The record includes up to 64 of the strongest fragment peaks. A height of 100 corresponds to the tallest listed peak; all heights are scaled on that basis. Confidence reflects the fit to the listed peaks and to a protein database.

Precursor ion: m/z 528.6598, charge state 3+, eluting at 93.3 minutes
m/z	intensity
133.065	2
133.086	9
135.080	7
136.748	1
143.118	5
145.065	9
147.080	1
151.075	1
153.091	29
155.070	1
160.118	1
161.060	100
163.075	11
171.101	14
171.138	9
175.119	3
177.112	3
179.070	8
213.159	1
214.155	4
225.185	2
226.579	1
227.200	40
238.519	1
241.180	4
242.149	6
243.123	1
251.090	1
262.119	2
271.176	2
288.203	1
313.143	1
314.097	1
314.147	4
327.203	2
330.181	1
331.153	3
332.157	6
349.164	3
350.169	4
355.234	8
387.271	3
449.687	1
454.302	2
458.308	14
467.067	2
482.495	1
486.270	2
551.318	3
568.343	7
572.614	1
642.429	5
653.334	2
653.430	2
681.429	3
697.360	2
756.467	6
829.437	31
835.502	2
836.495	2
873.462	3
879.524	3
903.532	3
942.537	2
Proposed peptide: (+57.02)-LALVGGIFNLAAVLR (0.75)
Precursor neutral mass: 1582.958 Da
Annotation: 143.118 -> a(1), 175.119 -> y(1), 214.155 -> a(2), 242.149 -> b(2), 271.176 -> y(2)-NH3, 288.203 -> y(2), 355.234 -> b(3), 387.271 -> y(3), 454.302 -> b(4), 458.308 -> y(4), 568.343 -> b(6), 642.429 -> y(6), 653.430 -> a(7), 681.429 -> b(7), 756.467 -> y(7), 903.532 -> y(8), 942.537 -> b(9)

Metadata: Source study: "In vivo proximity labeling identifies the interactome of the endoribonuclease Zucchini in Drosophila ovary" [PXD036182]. The sample material stems from Drosophila melanogaster. Sample conditions: material: ovary; extract: streptavidin-enriched biotinylated peptides. Proteins were proteolysed with trypsin. MS instrument: Orbitrap Eclipse | fragmentation: HCD.